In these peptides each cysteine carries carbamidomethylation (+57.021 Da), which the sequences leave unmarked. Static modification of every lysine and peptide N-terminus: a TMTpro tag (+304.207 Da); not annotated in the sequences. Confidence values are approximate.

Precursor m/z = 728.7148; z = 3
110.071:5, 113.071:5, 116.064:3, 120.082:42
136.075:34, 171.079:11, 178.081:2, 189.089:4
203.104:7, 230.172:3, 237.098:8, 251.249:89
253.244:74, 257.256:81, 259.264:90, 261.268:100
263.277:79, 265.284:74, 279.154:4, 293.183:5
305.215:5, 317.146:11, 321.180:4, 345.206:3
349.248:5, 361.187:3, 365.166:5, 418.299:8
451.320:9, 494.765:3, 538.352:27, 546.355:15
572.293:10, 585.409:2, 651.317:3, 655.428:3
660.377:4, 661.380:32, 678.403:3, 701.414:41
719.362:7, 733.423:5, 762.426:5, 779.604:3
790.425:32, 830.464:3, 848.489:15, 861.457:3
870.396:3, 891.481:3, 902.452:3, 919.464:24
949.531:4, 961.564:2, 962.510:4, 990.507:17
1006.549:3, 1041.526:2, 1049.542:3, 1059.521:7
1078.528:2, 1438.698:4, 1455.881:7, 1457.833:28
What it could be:
* LQDEEASTGTFYSK (confident)
Mods: only the fixed ones; Formula: C84[13C]14H152N18[15N]4O33; Calculated mass: 2183.1243 Da; Precursor error: -0.8 ppm; Bond coverage: 12 of 13; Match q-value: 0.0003; Measured neutral mass: 2183.123 Da
Annotation: 120.08 immonium F | 701.41 y3 | 136.08 immonium Y | 661.38 b3 | 790.43 b4 | 538.35 y2 | 919.46 b5 | 990.51 b6 | 546.36 b2 | 848.49 y4 | 317.15 internal ASTG | 451.32 y1 | 418.30 b1 | 1059.52 b7-H2O | 305.22 cleaved tag | 762.43 a4 | 949.53 y5 | 962.51 a6 | 830.46 y4-H2O | 902.45 b5-NH3 | 1006.55 y6

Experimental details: The sample was taken from Cricetulus griseus. Conditions of this sample: run type: fraction series; strain: CHO-K1 GS; material: cells; extract: tryptic peptides, high pH reversed-phase fraction; fraction: fraction 2. enzyme=trypsin. Which instrument? timsTOF Pro.